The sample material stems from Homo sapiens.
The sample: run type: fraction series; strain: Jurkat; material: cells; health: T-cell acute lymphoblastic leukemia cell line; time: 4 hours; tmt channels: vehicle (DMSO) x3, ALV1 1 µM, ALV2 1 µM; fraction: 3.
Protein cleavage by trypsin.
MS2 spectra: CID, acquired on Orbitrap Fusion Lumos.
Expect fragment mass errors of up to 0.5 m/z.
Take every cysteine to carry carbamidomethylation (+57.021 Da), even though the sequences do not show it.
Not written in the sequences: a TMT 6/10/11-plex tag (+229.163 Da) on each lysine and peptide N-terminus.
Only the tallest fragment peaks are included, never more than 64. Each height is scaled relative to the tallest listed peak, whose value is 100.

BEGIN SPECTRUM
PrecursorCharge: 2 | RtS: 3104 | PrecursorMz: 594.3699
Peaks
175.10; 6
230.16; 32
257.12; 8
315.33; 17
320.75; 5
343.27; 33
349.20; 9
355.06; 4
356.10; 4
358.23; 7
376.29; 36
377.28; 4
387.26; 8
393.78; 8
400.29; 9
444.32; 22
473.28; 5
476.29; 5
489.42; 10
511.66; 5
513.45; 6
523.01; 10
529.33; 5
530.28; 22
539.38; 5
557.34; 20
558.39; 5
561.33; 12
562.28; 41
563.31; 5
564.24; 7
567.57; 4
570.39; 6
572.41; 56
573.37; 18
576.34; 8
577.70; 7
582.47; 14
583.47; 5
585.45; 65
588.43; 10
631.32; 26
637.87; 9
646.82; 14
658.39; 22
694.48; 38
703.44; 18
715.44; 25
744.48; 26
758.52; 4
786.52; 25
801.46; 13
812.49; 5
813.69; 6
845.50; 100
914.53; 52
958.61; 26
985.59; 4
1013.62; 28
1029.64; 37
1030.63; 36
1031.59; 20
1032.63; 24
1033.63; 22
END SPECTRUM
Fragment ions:
ion	m/z
y1	175.10
y4	473.28
y5	530.28
y6	631.32
y7	744.48
y8	845.50
b1	343.27
b2	444.32
b3	557.34
b4	658.39
b5	715.44
b6	786.52
b7	914.53
b8	1013.62
y2-NH3	257.12
b3-H2O	539.38
a1	315.33
a3	529.33
a6	758.52
a8	985.59
p-H2O(2+)	585.45
b3 13C	558.39
Peptide call: LTLTGAQVR
Certainty: 99%
Not ruled out: none
Modifications: only the fixed ones | Formula: C49[13C]4H95N14[15N]O15 | Precursor mass error: +1.3 ppm | Share of listed intensity explained: 46% | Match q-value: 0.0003 | Species: Homo sapiens | Order not fixed by the main ion series: none